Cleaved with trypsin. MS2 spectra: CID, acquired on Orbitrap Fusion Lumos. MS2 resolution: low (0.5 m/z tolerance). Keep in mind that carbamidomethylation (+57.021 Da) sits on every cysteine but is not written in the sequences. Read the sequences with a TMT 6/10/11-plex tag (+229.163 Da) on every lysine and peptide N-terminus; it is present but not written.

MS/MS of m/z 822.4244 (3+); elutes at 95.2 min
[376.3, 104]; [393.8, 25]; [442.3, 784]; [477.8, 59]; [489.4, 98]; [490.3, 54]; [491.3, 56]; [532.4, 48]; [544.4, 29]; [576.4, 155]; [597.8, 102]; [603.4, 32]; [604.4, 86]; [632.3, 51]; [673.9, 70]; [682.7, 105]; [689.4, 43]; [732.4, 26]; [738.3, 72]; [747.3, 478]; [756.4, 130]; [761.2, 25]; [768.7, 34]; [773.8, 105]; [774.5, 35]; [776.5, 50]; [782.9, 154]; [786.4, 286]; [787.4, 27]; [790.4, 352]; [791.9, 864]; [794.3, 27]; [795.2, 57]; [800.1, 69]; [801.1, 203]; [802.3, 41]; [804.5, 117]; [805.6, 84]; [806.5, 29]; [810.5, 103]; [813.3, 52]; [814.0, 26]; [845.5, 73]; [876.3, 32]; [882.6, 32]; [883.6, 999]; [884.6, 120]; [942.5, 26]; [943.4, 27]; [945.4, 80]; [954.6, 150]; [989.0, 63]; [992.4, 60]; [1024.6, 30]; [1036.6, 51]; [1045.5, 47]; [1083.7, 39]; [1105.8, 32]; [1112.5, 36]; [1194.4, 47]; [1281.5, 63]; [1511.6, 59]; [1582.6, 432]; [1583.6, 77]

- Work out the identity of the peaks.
  - y(1) +K, 376.3
- y(2) +I, 489.4
- y(3) +S, 576.4
- y(4) +I, 689.4
- y(5) +P, 786.4
- y(5)++, 393.8
- y(6) +P, 883.6
- y(6)++, 442.3
- y(7) +A, 954.6
- y(7)++, 477.8
- y(8) +E, 1083.7
- b(6), 732.4
- b(7) +I, 845.5
- b(8) +M(ox), 992.4
- b(10) +DS, 1194.4
- b(10)++, 597.8
- b(11) +S, 1281.5
- b(13) +TE, 1511.6
- b(13)++, 756.4
- b(14) +A, 1582.6
- b(14)++, 791.9
- b(17)++ +PPI, 945.4
- b(18)++ +S, 989.0
- b(11)-H2O++, 632.3
- b(12)-H2O++, 682.7
- b(13)-H2O++, 747.3
- b(14)-H2O++, 782.9
- b(19)-H2O++, 1036.6
- y(5) isotope, 787.4
- y(6) isotope, 884.6
- b(14) isotope, 1583.6

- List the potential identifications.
  1) AGSDGDIM(ox)DSSTEAPPISIK: 99%